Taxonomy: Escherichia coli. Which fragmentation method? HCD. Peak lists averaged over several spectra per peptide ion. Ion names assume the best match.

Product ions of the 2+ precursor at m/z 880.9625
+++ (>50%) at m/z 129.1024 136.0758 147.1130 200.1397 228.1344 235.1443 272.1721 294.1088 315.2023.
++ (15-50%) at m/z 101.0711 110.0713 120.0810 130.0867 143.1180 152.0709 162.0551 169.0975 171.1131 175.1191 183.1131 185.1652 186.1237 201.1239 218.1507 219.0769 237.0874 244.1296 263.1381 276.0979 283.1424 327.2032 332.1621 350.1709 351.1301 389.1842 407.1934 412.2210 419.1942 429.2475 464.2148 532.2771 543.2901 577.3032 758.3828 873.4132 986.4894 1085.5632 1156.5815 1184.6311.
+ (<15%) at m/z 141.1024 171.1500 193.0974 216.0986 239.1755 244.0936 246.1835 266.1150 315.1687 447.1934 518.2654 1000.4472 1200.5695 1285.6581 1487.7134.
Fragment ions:
ion	m/z
y1 +K	147.1130
y2 +A	218.1507
y3 +P	315.2023
y4 +N	429.2475
y5 +N	543.2901
y7 +SQ	758.3828
y8 +D	873.4132
y9 +L	986.4894
y10 +V	1085.5632
y11 +V	1184.6311
b2 +LG	171.1131
b3 +Y(ox)	350.1709
b4 +N	464.2148
b5 +L	577.3032
y1-H2O	129.1024
y1-NH3	130.0867
y2-H2O	200.1397
y2-NH3	201.1239
y4-NH3	412.2210
b3-H2O	332.1621
b4-NH3	447.1934
a2	143.1180
int NPA	283.1424
int NLV	327.2032
int GY(ox)N	351.1301
int Y(ox)NL	407.1934
imm Q	101.0711
imm Y	136.0758
Possible sequences:
#1 LGY(ox)NLVVLDSQNNPAK [near certain]
Mods: oxidation on Y3 | Chemical formula: C77H125N21O26 | Matched intensity: 54% | Bonds covered: 13 of 15 | Protein match: Ribose import binding protein RbsB (rbsB, P02925) | Protein's organism: Escherichia coli | Stretches of unproven order: L1-G2, S10-Q11